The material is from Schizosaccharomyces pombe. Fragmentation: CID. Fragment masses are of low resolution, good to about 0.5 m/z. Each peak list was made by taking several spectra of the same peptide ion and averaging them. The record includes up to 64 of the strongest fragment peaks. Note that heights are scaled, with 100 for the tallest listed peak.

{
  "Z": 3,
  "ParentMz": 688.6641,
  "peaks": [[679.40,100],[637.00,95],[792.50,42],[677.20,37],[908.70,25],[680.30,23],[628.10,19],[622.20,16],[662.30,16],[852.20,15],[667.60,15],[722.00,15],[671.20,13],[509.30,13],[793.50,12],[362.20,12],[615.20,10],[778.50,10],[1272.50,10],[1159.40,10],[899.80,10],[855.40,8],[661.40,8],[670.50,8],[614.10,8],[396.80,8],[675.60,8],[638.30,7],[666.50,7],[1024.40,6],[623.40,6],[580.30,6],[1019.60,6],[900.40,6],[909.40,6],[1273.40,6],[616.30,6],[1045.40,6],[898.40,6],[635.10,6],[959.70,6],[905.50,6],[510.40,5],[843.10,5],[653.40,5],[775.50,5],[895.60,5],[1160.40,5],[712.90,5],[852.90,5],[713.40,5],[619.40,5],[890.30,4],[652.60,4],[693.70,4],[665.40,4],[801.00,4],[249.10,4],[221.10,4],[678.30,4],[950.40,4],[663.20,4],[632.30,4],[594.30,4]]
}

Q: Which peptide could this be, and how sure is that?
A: TFSQSEM[Oxidation]AFNILGLM[Oxidation]SQK
ID confidence: high
Close rivals: -

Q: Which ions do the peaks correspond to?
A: 221.10 a2 | 249.10 b2 | 362.20 y3 | 396.80 y7++ | 509.30 y4 | 580.30 b10++ | 619.40 y11++ | 622.20 y5 | 628.10 b11-H2O++ | 637.00 b11++ | 661.40 y6-H2O | 662.30 b6-H2O or y6-NH3 | 679.40 y6 | 712.90 b13-H2O++ | 722.00 b13++ | 775.50 y7-NH3 | 778.50 b14++ | 792.50 y7 | 793.50 y7 isotope | 801.00 y14++ | 852.20 b15++ | 895.60 b16++ | 898.40 b8 | 905.50 y8 | 908.70 y16++ | 1019.60 y9 | 1045.40 b9 | 1159.40 b10 | 1160.40 b10 isotope | 1272.50 b11 | 1273.40 b11 isotope

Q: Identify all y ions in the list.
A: y3, y4, y5, y6, y7, y8, y9, y11, y14 and y16.